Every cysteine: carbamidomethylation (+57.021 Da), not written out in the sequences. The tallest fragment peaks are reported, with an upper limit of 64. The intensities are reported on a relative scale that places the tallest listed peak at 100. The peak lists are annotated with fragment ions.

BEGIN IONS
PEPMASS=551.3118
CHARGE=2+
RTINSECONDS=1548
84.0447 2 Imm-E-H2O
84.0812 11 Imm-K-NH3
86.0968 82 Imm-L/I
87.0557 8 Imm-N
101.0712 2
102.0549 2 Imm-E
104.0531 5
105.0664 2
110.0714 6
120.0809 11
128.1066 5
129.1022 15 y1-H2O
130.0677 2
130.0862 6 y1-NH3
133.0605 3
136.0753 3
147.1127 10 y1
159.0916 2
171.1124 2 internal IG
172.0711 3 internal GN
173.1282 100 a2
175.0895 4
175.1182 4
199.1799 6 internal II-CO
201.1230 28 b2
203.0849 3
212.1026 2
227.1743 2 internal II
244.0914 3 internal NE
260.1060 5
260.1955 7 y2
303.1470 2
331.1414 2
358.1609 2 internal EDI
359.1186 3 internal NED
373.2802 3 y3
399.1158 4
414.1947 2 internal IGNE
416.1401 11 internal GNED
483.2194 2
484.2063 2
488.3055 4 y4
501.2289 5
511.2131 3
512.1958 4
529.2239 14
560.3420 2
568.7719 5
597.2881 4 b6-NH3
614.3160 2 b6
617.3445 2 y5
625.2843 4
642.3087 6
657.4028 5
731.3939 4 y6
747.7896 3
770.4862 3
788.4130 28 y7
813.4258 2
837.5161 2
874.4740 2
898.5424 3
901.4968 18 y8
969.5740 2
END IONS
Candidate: SIIGNEDIIK
Chance of being right: 99%
Mods: none; Error: +1.2 ppm; Share of listed intensity explained: 73%; Source protein: Heat shock protein 101 (PF3D7_1116800, Q8IIJ8); Residues: 602-611; Precursor neutral mass: 1100.609 Da; Residues the ladder does not order: S1-I2

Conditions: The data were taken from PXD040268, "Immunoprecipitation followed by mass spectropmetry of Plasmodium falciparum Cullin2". organism=Plasmodium falciparum 3D7. The sample: material: asexual blood-stage parasites (saponin-isolated); extract: anti-HA immunoprecipitate. The digestion used trypsin. The instrument in this experiment was Q Exactive HF; ions were fragmented by HCD.